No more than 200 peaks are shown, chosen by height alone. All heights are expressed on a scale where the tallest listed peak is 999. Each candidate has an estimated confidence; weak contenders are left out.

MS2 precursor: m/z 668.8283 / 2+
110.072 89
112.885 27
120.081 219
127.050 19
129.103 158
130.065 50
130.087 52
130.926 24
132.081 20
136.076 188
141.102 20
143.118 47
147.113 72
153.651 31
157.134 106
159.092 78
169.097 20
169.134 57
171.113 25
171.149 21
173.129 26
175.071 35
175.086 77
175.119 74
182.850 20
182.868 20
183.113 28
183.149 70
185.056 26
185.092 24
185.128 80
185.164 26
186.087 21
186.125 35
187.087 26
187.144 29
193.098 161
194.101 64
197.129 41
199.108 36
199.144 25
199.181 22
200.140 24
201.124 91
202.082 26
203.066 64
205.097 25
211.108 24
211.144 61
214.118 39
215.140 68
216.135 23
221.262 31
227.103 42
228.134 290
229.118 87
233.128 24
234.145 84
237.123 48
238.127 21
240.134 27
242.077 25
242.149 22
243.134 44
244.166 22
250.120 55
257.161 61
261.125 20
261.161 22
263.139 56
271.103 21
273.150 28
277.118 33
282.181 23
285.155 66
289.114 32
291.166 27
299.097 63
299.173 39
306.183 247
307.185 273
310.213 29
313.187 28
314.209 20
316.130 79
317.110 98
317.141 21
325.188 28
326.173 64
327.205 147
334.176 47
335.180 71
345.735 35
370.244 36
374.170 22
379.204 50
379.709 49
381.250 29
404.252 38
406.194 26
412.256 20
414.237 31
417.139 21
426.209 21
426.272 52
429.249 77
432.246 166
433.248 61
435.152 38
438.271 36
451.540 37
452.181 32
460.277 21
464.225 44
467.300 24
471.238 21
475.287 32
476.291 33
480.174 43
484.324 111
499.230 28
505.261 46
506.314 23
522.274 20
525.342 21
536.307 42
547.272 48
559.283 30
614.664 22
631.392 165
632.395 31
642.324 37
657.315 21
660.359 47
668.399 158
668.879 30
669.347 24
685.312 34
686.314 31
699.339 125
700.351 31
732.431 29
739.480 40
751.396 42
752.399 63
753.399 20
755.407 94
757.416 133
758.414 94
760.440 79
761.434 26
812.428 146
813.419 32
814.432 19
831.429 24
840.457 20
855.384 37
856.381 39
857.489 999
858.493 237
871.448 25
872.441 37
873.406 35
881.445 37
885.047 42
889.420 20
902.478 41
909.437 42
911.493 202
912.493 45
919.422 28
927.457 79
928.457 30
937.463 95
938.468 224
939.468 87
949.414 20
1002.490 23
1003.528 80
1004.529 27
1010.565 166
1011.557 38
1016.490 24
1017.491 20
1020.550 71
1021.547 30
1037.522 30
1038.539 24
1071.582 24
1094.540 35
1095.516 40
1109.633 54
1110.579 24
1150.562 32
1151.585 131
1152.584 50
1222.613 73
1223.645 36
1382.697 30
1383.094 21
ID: DSNYPEFPVLR [near certain, 99%]
Monoisotopic mass: 1335.6459 Da
Error: -2.9 ppm
Intensity explained: 25%
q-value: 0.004
Protein: V-type proton ATPase catalytic subunit A (VMA1, P17255)
Organism: Saccharomyces cerevisiae
Measured neutral mass: 1335.642 Da
Peptide ends: one end was not made by the enzyme
Interpreted peaks:
857.489 y7
858.493 y7 isotope
120.081 Imm-F
136.076 Imm-Y
631.392 y5
484.324 y4
317.110 b3
1003.528 y8-NH3
760.440 y6
429.249 y7++
175.119 y1
1020.550 y8
203.066 b2
299.097 b3-H2O
480.174 b4
370.244 y3-NH3
175.071 a2
289.114 a3
452.181 a4
632.395 y5 isotope
1021.547 y8 isotope
559.283 y9-NH3++
310.213 internal PVL
1004.529 y8-NH3 isotope
185.056 b2-H2O
467.300 y4-NH3
374.170 internal PEF
840.457 y7-NH3

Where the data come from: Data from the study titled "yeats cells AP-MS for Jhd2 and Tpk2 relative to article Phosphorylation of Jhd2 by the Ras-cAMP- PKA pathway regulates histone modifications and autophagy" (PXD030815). Derived from Saccharomyces cerevisiae. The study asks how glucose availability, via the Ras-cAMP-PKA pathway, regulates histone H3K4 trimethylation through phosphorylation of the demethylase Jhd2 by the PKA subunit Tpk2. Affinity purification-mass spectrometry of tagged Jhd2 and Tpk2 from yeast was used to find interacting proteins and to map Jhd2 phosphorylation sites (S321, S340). The sample: material: affinity-purified protein complexes from cell lysate; medium: YPD rich medium; time: grown to OD600 1.0; extract: anti-FLAG or IgG bead affinity purification, on-bead trypsin digest. Proteolysis was carried out with trypsin. Spectra from Q Exactive HF, fragmentation method HCD.